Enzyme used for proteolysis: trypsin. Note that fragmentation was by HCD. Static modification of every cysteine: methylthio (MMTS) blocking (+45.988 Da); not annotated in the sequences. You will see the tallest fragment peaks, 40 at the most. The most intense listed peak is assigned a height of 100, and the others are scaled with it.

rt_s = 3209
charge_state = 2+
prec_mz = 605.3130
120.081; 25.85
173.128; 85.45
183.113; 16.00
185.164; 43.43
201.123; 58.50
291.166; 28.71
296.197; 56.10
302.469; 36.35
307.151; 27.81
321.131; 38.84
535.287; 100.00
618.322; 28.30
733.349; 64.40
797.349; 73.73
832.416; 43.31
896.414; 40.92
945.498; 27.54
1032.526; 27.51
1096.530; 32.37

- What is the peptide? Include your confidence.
  ISLVDM[+15.9949]PFGSK [0.99]

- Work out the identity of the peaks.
  291.166: y3 | 535.287: y5 | 797.349: y7 | 896.414: y8 | 1096.530: y10 | 201.123: b2 | 618.322: y6-CH4SO | 733.349: y7-CH4SO | 832.416: y8-CH4SO | 945.498: y9-CH4SO | 183.113: b2-H2O | 296.197: b3-H2O | 173.128: a2 | 120.081: immonium F

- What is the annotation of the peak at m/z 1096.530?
  Assignment for m/z 1096.530: y10, i.e. the last 10 residues (SLVDMPFGSK), charge 1+.

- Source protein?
  Protein espinas (lim-9, A0A0K3AQM0, Caenorhabditis elegans), residues 581 to 591.

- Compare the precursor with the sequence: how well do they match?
  The theoretical m/z is 605.3128, which gives an error of +0.3 ppm.

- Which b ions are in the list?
  b2.